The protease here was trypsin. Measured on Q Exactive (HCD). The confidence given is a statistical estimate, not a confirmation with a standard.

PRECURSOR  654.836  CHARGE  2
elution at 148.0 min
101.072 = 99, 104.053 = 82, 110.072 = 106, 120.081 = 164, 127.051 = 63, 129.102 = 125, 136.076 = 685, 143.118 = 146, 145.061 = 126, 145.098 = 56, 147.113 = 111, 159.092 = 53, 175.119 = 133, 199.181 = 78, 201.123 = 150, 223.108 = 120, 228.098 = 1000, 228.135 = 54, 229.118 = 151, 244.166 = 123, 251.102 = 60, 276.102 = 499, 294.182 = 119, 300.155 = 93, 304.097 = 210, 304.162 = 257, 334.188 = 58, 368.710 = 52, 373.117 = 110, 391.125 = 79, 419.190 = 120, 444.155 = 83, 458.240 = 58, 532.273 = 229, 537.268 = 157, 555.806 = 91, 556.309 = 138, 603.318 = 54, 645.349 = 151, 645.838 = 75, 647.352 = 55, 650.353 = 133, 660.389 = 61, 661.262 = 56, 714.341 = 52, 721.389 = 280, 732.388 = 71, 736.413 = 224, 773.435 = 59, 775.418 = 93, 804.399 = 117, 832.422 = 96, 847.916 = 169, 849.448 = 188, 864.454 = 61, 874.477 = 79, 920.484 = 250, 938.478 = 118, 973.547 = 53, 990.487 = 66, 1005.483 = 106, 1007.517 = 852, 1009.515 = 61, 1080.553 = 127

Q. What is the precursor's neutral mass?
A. The neutral mass is 1307.657 Da, from (m/z − 1.00728) × 2.

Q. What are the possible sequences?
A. VEAAYDAVLMAR - 99%

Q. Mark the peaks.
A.
| m/z | ion |
|---|---|
| 104.053 | M immonium |
| 136.076 | Y immonium |
| 175.119 | y1+ |
| 201.123 | a2+ |
| 229.118 | b2+ |
| 300.155 | b3+ |
| 660.389 | y6+ |
| 775.418 | y7+ |
| 938.478 | y8+ |
| 1009.515 | y9+ |
| 1080.553 | y10+ |

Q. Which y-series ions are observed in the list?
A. y1, y6, y7, y8, y9 and y10.

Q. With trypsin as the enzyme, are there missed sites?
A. None were missed.

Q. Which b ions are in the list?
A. b2 and b3.

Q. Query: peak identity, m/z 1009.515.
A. The ion at m/z 1009.515 is y9+, corresponding to the last 9 residues (AYDAVLMAR), charge 1+.